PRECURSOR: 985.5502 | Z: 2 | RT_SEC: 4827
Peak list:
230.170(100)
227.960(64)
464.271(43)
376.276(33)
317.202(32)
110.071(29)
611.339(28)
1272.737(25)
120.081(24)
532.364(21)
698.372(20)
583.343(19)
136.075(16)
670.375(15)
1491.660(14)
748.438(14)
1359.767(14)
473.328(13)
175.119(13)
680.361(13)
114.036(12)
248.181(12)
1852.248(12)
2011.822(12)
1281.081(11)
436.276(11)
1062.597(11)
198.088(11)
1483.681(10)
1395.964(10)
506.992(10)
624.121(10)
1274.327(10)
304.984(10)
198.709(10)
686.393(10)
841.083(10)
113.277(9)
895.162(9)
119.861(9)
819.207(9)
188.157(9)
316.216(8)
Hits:
1. [+229.1629]-SFFSPLTNVSEGVK[+229.1629]	99%
Modifications: a TMT 6/10/11-plex tag on the N-terminus and a TMT 6/10/11-plex tag on K14 | Elemental formula: C85[13C]8H146N18[15N]2O26 | Explained intensity: 54% | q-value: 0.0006 | Protein: Protein purity of essence (poe, Q9VLT5) | Protein's organism: Drosophila melanogaster | Neutral mass: 1969.086 Da | Order taken from the database: P5-L6, T7-V9, S10-E11, G12-V13
Peak identities: 120.081 imm(F), 230.170 tag ion, 317.202 b1, 376.276 y1, 436.276 a2, 464.271 b2, 532.364 y3, 583.343 a3, 611.339 b3, 670.375 a4, 680.361 b4-H2O, 698.372 b4, 748.438 y5, 1062.597 y8, 1272.737 y10, 1359.767 y11

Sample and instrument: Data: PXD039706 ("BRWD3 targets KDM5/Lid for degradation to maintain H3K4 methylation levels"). The sample derives from Drosophila melanogaster. Recorded for this sample: material: embryos; time: 18-24 h after egg laying; extract: anti-HA immunoprecipitation; mixed conditions: BRWD3-HA IP and Oregon-R control IP, 3 replicates each. Proteolytic enzyme: trypsin. The spectra come from Orbitrap Fusion, and fragmentation was by HCD.